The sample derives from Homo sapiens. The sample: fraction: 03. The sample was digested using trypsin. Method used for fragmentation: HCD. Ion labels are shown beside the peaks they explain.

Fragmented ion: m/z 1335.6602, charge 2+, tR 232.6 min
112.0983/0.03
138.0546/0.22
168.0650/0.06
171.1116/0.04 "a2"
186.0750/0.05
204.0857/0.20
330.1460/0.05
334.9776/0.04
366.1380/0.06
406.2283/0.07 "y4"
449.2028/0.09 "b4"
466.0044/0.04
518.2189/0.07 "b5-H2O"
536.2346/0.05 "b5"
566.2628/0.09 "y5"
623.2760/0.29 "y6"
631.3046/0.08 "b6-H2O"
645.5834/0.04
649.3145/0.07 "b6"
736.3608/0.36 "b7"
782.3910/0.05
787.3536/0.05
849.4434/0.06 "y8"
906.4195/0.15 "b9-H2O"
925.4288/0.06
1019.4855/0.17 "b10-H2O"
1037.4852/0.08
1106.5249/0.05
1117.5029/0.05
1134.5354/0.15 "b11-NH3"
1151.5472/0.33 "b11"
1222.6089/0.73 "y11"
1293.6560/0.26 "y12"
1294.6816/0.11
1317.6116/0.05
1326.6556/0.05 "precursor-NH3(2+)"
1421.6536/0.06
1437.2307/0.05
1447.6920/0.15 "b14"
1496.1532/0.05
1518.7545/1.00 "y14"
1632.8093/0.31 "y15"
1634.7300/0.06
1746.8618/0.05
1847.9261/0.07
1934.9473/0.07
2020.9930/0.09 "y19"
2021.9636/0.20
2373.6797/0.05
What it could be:
#1 TPSYSISSTLNPQAPEFILGC(+57.02)TASK picked at isotope +1, fairly confident
Elemental formula: C117H185N29O40S; Species: Homo sapiens; Order not shown by the fragments: T1-Y4, S8-L10, P12-Q13, P15-F17, T22-K25